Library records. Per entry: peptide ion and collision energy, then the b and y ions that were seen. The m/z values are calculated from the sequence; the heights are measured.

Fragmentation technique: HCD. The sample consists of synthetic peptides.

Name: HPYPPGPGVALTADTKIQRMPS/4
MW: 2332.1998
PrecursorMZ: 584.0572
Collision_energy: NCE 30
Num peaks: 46
106.050 3 y1
203.103 25 y2
235.119 16 b2
248.121 3 b4++
296.648 3 b5++
325.158 3 b6++
334.143 3 y3
366.197 1 y6++
373.685 9 b7++
398.182 22 b3
402.195 34 b8++
430.245 5 y7++
451.730 30 b9++
454.247 3 y12+++
480.768 31 y8++
487.248 13 b10++
490.244 10 y4
495.235 20 b4
538.282 16 y9++
562.307 35 y16+++
573.800 36 y10++
581.314 1 y17+++
592.288 1 b5
594.314 2 b12++
613.665 2 y18+++
615.328 10 b18+++
618.303 22 y5
624.324 100 y11++
646.016 5 y19+++
649.309 69 b6
680.866 76 y12++
716.385 90 y13++
731.387 24 y6
765.919 14 y14++
794.430 31 y15++
803.383 56 b8
842.956 8 y16++
859.482 6 y7
871.467 9 y17++
902.452 11 b9
919.993 2 y18++
960.530 7 y8
973.489 10 b10
1075.556 6 y9
1146.594 5 y10
1247.641 3 y11

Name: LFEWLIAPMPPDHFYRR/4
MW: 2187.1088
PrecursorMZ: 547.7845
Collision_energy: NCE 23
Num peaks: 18
261.160 3 b2
363.186 5 y8+++
389.709 3 y5++
390.202 3 b3
439.217 39 y10+++
462.896 11 y11+++
495.749 2 y7++
544.275 43 y8++
576.282 5 b4
609.795 6 y9++
658.322 100 y10++
689.366 23 b5
693.840 25 y11++
750.382 5 y12++
778.411 2 y5
802.450 13 b6
806.924 1 y13++
873.487 5 b7

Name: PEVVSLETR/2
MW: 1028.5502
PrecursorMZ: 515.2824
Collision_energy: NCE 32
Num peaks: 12
175.119 5 y1
227.103 100 b2
276.167 23 y2
326.171 47 b3
405.209 6 y3
425.239 7 b4
512.271 2 b5
518.293 9 y4
605.325 61 y5
704.394 71 y6
803.462 86 y7
932.505 40 y8

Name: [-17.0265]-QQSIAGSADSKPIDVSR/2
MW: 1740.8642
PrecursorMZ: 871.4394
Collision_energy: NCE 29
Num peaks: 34
175.119 7 y1
240.098 11 b2
262.151 12 y2
327.130 37 b3
361.219 37 y3
440.214 55 b4
451.259 2 y8++
476.246 12 y4
508.772 2 y9++
511.251 37 b5
544.291 4 y10++
568.273 14 b6
587.807 7 y11++
589.330 2 y5
616.318 29 y12++
651.836 37 y13++
655.305 6 b7
686.383 100 y6
708.378 11 y14++
726.342 1 b8
751.894 12 y15++
814.478 12 y7
841.369 2 b9
901.510 46 y8
928.401 2 b10
1016.537 21 y9
1087.574 22 y10
1174.606 15 y11
1231.628 49 y12
1266.632 2 b13
1302.665 37 y13
1381.659 9 b14
1480.728 1 b15
1502.781 1 y15

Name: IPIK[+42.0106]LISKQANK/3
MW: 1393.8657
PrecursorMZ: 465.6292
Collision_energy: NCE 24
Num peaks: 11
147.113 3 y1
211.144 4 b2
494.334 4 b4
536.330 9 y9++
592.872 23 y10++
607.418 4 b5
641.398 100 y11++
675.378 3 y6
788.462 1 y7
901.547 3 y8
1071.652 1 y9

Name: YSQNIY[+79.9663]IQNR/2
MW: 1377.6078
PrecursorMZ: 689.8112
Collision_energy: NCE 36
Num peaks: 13
175.119 21 y1
251.103 6 b2
289.162 20 y2
379.161 4 b3
417.220 29 y3
443.713 5 y6++
493.204 8 b4
530.305 41 y4
606.288 3 b5
773.334 100 y5
886.418 46 y6
1000.461 60 y7
1215.552 6 y9

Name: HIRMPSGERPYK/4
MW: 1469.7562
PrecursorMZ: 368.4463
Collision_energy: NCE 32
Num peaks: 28
147.113 69 y1
204.129 100 b3++
251.150 32 b2
269.650 25 b4++
310.176 25 y2
318.176 10 b5++
355.519 43 b9+++
361.692 11 b6++
375.201 14 y6++
387.870 47 b10+++
407.251 23 b3
407.545 9 y10+++
418.717 16 y7++
442.224 40 b11+++
445.240 34 y11+++
454.724 26 b8++
467.243 36 y8++
532.775 15 b9++
538.292 15 b4
563.330 7 y4
581.301 40 b10++
610.814 7 y10++
692.373 7 y5
749.394 20 y6
779.398 5 b7
836.426 41 y7
908.441 6 b8
933.479 17 y8

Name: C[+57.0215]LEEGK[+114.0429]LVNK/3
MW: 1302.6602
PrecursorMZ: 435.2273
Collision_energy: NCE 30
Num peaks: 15
147.113 44 y1
237.158 4 y4++
261.156 100 y2
274.122 48 b2
358.227 16 y5++
360.224 71 y3
386.737 5 y6++
403.165 42 b3
473.308 97 y4
532.207 18 b4
589.229 10 b5
715.446 13 y5
772.468 9 y6
831.367 7 b6
901.510 6 y7